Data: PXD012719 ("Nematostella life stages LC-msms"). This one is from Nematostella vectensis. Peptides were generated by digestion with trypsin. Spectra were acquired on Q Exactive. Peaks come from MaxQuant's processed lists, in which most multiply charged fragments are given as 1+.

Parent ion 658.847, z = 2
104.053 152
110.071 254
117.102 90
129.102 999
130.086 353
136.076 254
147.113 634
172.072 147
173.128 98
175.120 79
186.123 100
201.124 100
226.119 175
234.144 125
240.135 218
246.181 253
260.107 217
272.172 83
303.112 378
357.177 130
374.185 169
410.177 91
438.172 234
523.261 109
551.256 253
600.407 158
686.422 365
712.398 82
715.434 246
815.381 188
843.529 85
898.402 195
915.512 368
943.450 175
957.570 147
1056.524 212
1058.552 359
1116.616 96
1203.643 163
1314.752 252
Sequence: MGNVTQPELISK
How sure: 75%
Close rivals: other [25%]
Neutral mass: 1315.679 Da
Assignments: 104.05 (imm M), 129.10 (y1-H2O), 130.09 (y1-NH3), 147.11 (y1), 234.14 (y2), 303.11 (b3), 915.51 (y8)